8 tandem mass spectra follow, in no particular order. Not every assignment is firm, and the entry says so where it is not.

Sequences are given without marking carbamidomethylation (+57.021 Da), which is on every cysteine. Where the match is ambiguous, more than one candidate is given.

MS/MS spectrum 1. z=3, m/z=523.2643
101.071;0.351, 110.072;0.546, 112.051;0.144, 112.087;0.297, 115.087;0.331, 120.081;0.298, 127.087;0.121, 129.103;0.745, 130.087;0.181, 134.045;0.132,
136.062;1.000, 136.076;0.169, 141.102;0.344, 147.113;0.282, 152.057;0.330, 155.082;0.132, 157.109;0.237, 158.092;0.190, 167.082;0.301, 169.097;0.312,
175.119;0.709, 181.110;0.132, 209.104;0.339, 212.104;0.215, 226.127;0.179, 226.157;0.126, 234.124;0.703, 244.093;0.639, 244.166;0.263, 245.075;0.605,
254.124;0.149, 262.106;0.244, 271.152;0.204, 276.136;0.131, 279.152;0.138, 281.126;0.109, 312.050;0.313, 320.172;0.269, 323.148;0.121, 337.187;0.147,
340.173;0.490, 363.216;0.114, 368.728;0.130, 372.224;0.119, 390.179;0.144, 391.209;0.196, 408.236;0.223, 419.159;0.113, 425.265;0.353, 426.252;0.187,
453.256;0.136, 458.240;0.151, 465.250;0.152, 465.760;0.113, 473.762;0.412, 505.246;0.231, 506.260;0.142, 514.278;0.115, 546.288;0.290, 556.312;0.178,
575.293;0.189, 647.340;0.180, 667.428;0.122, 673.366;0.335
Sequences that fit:
- LKSASS[Phospho]VPATPSTGGK	0.50
- LKSAS[Phospho]SVPATPSTGGK	0.20
- LKS[Phospho]ASSVPATPSTGGK	0.15
Too few site-determining ions to place the modification firmly.
Protein match: RanGTP-binding protein (NCU04789, Q7S6P6) | Species: Neurospora crassa
Ions assigned, taking the likeliest candidate: 147.113 is y1, 546.288 is y6, 647.340 is y7, 129.103 is y1-H2O, 130.087 is y1-NH3, 556.312 is b6-H3PO4

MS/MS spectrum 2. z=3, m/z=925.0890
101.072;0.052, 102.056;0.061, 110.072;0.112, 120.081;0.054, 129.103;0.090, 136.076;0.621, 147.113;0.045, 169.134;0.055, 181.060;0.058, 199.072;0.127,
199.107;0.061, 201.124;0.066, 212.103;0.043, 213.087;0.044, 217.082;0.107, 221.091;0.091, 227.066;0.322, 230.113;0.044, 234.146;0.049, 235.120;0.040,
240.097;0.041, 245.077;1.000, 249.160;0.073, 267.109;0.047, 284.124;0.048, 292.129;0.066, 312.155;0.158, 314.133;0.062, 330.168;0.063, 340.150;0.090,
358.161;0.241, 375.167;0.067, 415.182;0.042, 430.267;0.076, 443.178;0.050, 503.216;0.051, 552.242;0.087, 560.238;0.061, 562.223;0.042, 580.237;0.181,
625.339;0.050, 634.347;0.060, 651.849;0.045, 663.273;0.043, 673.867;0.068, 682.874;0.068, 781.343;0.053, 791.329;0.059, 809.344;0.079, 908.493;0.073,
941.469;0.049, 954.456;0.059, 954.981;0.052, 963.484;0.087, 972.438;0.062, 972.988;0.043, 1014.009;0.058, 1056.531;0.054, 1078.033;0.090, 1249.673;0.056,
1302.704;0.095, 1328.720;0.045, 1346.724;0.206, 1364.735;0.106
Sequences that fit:
- EDIYGATPTDEHPPPFPPRPTS[Phospho]SGK	0.35
- EDIYGATPTDEHPPPFPPRPTSS[Phospho]GK	0.25
- EDIYGATPTDEHPPPFPPRPT[Phospho]SSGK	0.25
Too few site-determining ions to place the modification firmly.
Protein match: DUF500 and UBA/TS-N domain-containing protein (NCU05881, Q7S527) | Species: Neurospora crassa
Ions assigned, taking the likeliest candidate: 147.113 is y1, 245.077 is b2, 358.161 is b3, 129.103 is y1-H2O, 908.493 is y9-H3PO4, 1249.673 is y12-H3PO4, 625.339 is y12-H3PO4^2, 1346.724 is y13-H3PO4, 673.867 is y13-H3PO4^2, 963.484 is y18-H3PO4^2, 1014.009 is y19-H3PO4^2, 1078.033 is y21-H3PO4^2, 227.066 is b2-H2O, 340.150 is b3-H2O, 503.216 is b4-H2O, 560.238 is b5-H2O, 972.438 is b18-H2O^2, 102.056 is a1, 217.082 is a2, 330.168 is a3, 199.107 is int(TP), 212.103 is int(GAT-H2O), 221.091 is int(YG), 230.113 is int(GAT), 235.120 is int(HP), 267.109 is int(EH), 292.129 is int(YGA), 314.133 is int(PTD), 415.182 is int(TPTD), 443.178 is int(PTDE), 580.237 is int(PTDEH), 110.072 is Imm-H, 120.081 is Imm-F, 136.076 is Imm-Y

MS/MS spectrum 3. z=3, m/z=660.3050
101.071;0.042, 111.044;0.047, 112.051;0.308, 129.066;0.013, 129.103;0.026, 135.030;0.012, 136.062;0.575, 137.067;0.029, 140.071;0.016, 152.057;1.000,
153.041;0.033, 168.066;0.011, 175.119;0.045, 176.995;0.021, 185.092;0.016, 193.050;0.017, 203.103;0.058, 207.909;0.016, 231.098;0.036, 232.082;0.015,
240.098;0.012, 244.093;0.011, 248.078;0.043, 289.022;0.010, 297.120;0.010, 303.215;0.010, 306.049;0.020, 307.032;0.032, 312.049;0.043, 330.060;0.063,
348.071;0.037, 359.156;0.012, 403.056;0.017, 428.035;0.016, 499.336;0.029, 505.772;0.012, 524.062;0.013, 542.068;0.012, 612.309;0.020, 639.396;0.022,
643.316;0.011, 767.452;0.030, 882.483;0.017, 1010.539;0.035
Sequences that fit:
- TEQANGNGVGADGAAS[Phospho]PVKR	0.90
Molecular formula: C76H128N27O33P | Share of listed intensity explained: 12% | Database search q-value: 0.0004 | Protein match: Uncharacterized protein (NCU07967, Q7S918) | Species: Neurospora crassa
Ions assigned: 175.119 is y1, 303.215 is y2, 499.336 is y4, 231.098 is b2, 359.156 is b3, 639.396 is y6-H3PO4, 767.452 is y8-H3PO4, 882.483 is y9-H3PO4, 1010.539 is y11-H3PO4, 505.772 is y11-H3PO4^2, 203.103 is a2, 101.071 is Imm-Q

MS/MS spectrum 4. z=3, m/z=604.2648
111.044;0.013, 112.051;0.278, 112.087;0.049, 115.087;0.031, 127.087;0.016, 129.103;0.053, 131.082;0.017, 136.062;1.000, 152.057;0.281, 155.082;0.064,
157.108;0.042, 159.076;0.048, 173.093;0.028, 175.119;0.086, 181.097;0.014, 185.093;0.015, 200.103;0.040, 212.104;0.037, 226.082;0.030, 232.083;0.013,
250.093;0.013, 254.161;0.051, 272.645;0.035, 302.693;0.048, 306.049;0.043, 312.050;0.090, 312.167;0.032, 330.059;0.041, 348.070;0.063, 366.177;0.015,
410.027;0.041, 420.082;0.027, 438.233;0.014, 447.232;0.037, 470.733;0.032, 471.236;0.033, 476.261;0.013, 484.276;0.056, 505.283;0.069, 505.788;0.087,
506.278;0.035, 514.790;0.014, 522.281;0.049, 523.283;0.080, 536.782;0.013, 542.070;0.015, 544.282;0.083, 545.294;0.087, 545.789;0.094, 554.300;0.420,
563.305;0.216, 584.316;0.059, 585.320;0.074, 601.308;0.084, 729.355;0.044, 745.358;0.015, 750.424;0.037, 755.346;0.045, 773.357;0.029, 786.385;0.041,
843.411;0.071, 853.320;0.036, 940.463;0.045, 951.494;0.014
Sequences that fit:
- RQSSSSGT[Phospho]PGGGAGPGASGR	0.30
- RQSSSS[Phospho]GTPGGGAGPGASGR	0.15
- RQSSS[Phospho]SGTPGGGAGPGASGR	0.15
- RQS[Phospho]SSSGTPGGGAGPGASGR	0.15
Too few site-determining ions to place the modification firmly.
Ions assigned, taking the likeliest candidate: 175.119 is y1, 447.232 is y5, 544.282 is y6, 272.645 is y6^2, 601.308 is y7, 729.355 is y9, 786.385 is y10, 843.411 is y11, 940.463 is y12, 470.733 is y12^2, 157.108 is y1-H2O, 773.357 is b8-H3PO4, 853.320 is b8-H2O, 112.087 is Imm-R-NH3, 471.236 is y12^2 13C

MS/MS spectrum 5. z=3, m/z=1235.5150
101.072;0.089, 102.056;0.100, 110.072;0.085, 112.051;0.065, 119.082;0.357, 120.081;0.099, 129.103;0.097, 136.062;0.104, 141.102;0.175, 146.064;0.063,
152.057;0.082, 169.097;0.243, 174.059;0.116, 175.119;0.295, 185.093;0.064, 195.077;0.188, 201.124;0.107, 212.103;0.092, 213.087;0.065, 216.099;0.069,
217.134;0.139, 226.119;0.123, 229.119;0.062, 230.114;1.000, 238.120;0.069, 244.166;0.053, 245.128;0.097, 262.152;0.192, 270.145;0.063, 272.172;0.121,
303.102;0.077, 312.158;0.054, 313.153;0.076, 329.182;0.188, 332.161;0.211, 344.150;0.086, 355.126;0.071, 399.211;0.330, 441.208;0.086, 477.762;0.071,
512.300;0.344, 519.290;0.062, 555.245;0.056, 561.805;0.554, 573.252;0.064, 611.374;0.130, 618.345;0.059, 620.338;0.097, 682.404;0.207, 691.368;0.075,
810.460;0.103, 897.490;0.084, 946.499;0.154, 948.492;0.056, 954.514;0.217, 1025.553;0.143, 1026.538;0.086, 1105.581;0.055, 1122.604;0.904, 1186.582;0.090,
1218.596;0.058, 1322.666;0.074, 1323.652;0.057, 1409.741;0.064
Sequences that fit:
- TQVEDLDNS[Phospho]S[Phospho]DDESDIEAGDSSLPAGSQAVIHSR	0.30
- TQVEDLDNS[Phospho]SDDES[Phospho]DIEAGDSSLPAGSQAVIHSR	0.25
- TQVEDLDNSS[Phospho]DDES[Phospho]DIEAGDSSLPAGSQAVIHSR	0.25
Too few site-determining ions to place the modification firmly.
Ions assigned, taking the likeliest candidate: 175.119 is y1, 262.152 is y2, 399.211 is y3, 512.300 is y4, 682.404 is y6, 810.460 is y7, 897.490 is y8, 954.514 is y9, 477.762 is y9^2, 1025.553 is y10, 1122.604 is y11, 561.805 is y11^2, 618.345 is y12^2, 1409.741 is y14, 230.114 is b2, 329.182 is b3, 573.252 is b5, 245.128 is y2-NH3, 1105.581 is y11-NH3, 212.103 is b2-H2O, 213.087 is b2-NH3, 312.158 is b3-NH3, 555.245 is b5-H2O, 141.102 is int(PA-CO), 169.097 is int(PA), 201.124 is int(SL), 216.099 is int(SQ), 226.119 is int(PAG), 229.119 is int(VE), 313.153 is int(PAGS), 441.208 is int(PAGSQ), 101.072 is Imm-Q, 102.056 is Imm-E, 110.072 is Imm-H

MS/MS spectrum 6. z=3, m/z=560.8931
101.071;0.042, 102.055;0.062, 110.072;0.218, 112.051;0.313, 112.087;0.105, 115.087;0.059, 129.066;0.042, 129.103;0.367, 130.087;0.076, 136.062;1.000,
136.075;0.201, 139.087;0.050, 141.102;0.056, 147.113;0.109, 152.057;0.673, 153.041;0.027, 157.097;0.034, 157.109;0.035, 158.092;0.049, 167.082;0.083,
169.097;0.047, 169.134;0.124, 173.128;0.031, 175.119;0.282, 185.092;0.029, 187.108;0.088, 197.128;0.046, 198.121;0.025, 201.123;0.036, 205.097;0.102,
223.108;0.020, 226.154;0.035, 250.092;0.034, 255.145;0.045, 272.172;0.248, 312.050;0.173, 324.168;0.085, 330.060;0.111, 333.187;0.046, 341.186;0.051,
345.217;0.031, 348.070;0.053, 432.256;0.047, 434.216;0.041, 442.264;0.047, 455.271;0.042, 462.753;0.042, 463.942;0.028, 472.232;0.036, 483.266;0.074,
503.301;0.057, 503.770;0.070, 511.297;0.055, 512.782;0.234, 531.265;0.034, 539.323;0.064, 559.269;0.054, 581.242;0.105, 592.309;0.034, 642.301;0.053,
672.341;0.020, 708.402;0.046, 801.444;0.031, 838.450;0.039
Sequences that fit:
- RYNNGSGQM[Oxidation]SMS[Phospho]PR	0.80
- RYNNGSGQM[Oxidation]S[Phospho]MSPR	0.10
Too few site-determining ions to place the modification firmly.
Protein match: Protein kinase Yak1 (prk-2, Q7SBT7) | Species: Neurospora crassa
Ions assigned, taking the likeliest candidate: 175.119 is y1, 272.172 is y2, 434.216 is b3, 157.109 is y1-H2O, 158.092 is y1-NH3, 255.145 is y2-NH3, 472.232 is y4-H3PO4, 559.269 is y5-H3PO4, 101.071 is Imm-Q, 112.087 is Imm-R-NH3, 136.075 is Imm-Y

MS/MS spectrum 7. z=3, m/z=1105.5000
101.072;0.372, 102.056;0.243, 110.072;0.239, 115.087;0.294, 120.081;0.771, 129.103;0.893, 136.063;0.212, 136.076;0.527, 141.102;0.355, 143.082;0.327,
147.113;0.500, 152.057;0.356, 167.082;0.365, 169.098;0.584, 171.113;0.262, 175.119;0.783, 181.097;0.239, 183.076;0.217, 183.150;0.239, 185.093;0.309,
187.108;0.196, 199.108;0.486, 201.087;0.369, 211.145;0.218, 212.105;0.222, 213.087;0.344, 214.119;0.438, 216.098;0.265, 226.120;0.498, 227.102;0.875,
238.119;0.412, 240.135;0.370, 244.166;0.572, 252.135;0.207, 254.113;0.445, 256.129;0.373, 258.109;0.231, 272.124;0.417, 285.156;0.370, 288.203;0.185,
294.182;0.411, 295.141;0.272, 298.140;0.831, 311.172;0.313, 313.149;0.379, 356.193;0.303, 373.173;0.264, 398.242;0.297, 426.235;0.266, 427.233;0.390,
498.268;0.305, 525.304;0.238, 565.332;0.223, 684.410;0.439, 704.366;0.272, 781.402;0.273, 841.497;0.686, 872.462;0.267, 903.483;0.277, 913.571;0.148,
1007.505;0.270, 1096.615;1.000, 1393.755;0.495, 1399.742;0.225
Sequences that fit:
- PSAGIVYEGALANQT[Phospho]PDGNNNQNQSEGTLFK	0.40
- PSAGIVY[Phospho]EGALANQTPDGNNNQNQSEGTLFK	0.30
- PSAGIVYEGALANQTPDGNNNQNQS[Phospho]EGTLFK	0.20
Too few site-determining ions to place the modification firmly.
Protein match: Telomeric repeat-binding factor 2-interacting protein 1 (NCU04079, Q7RWN0) | Species: Neurospora crassa
Ions assigned, taking the likeliest candidate: 147.113 is y1, 294.182 is y2, 565.332 is y5, 781.402 is y7, 185.093 is b2, 256.129 is b3, 313.149 is b4, 426.235 is b5, 525.304 is b6, 129.103 is y1-H2O, 167.082 is b2-H2O, 238.119 is b3-H2O, 295.141 is b4-H2O, 285.156 is a4, 398.242 is a5, 216.098 is int(SAG), 258.109 is int(EGA), 427.233 is int(LANQ), 101.072 is Imm-Q, 102.056 is Imm-E, 120.081 is Imm-F, 136.076 is Imm-Y

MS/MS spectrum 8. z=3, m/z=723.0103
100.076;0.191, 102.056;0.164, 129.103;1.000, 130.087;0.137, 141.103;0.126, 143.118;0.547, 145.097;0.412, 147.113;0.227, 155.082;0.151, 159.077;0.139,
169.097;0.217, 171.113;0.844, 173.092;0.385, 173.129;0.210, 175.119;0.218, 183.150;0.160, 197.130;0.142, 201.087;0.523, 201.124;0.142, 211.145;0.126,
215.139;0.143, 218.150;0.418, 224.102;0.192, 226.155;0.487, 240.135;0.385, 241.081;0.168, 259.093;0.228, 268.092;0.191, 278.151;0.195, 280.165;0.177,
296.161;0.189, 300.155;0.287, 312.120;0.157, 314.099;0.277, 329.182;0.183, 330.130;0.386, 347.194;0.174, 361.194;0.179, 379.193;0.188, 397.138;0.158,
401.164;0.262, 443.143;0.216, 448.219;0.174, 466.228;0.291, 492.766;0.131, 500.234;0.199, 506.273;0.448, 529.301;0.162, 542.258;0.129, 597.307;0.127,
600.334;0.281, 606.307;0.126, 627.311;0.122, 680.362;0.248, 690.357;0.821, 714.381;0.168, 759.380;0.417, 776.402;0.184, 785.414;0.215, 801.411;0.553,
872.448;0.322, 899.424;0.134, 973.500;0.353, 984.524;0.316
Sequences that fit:
- VAEEAPPTTSLTASNAS[Phospho]LEAK	0.98
Molecular formula: C88H148N23O38P | Share of listed intensity explained: 49% | Protein match: Glucan synthesis regulatory protein (cot-2, P38678) | Species: Neurospora crassa
Ions assigned: 147.113 is y1, 218.150 is y2, 347.194 is y3, 171.113 is b2, 300.155 is b3, 500.234 is b5, 129.103 is y1-H2O, 130.087 is y1-NH3, 201.124 is y2-NH3, 329.182 is y3-H2O, 529.301 is y5-H3PO4, 600.334 is y6-H3PO4, 714.381 is y7-H3PO4, 801.411 is y8-H3PO4, 872.448 is y9-H3PO4, 973.500 is y10-H3PO4, 785.414 is y16-H3PO4^2, 143.118 is a2, 690.357 is precursor-H3PO4^3, 278.151 is int(PPT-H2O), 296.161 is int(PPT), 312.120 is int(AEE-H2O), 330.130 is int(AEE), 401.164 is int(AEEA), 102.056 is Imm-E

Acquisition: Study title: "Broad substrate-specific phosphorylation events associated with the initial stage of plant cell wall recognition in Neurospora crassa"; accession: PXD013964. The sample was prepared from Neurospora crassa. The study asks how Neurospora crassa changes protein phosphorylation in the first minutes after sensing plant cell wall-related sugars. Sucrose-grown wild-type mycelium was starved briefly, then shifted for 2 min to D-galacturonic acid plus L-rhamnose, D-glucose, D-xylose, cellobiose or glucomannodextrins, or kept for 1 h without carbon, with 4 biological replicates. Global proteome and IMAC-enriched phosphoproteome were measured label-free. For digestion, trypsin was used. Data were collected on Q Exactive.